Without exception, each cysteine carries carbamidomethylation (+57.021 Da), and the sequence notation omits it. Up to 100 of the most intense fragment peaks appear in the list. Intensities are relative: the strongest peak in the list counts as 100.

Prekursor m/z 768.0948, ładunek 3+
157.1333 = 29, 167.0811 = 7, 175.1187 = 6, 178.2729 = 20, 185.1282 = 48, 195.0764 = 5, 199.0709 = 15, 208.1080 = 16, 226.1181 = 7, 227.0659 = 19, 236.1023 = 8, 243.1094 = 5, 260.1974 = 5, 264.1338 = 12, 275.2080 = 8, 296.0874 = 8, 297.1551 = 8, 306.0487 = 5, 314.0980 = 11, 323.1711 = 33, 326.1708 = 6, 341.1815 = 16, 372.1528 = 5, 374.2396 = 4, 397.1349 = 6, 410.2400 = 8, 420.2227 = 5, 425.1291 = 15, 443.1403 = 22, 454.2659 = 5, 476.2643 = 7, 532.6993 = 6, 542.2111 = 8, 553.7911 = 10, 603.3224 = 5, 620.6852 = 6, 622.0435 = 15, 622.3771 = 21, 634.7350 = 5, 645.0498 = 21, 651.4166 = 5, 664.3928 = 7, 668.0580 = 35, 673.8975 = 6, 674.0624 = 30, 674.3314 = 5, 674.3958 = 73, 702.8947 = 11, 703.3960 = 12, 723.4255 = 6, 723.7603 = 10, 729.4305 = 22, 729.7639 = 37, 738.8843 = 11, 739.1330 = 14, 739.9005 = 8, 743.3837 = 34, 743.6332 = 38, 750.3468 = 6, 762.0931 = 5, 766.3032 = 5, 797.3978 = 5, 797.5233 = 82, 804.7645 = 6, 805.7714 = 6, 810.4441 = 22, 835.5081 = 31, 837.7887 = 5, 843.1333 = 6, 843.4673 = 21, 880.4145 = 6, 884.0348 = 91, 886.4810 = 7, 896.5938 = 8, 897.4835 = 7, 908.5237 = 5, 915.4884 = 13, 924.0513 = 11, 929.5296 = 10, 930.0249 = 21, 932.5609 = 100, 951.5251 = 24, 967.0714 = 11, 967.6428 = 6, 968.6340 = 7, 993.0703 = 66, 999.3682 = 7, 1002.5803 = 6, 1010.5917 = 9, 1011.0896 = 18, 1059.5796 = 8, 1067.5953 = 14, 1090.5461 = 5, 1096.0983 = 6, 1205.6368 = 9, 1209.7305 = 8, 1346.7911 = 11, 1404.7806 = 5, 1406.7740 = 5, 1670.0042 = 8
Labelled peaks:
275.2080	y2
797.5233	y7
896.5938	y8
1209.7305	y11
1346.7911	y12
673.8975	y12(2+)
1670.0042	y15
835.5081	y15(2+)
884.0348	y16(2+)
932.5609	y17(2+)
1059.5796	y19(2+)
185.1282	b2
924.0513	y17-NH3(2+)
967.0714	y18-H3PO4(2+)
1010.5917	y19-H3PO4(2+)
341.1815	b4-H3PO4
157.1333	a2
762.0931	parent-H2O(3+)
297.1551	internal-PAQ
410.2400	internal-PAQL
651.4166	internal-PAQLLK
703.3960	internal-PLIHNQ
1011.0896	y19-H3PO4(2+)+i
Call: IASS(+79.97)PPPLIHNQAVPAQLLKK
Chance of being right: 0.90
Close rivals: IAS(+79.97)SPPPLIHNQAVPAQLLKK (confidence 0.05)
Modified residues: phosphorylation on S4 | Calculated mass: 2301.2610 Da | Error: +0.7 ppm | Share of listed intensity explained: 35% | Bond coverage: 9 of 20 | Stretches of unproven order: I1-A2, S3-S4, P7-I9, N11-A13, P15-L19

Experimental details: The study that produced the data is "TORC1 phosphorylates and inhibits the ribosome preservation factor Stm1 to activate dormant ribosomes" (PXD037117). Species in the dataset: Saccharomyces cerevisiae and Homo sapiens. Sample details: extract: phosphopeptides (Fe(III)-IMAC enrichment). Acquired on Orbitrap Fusion Lumos.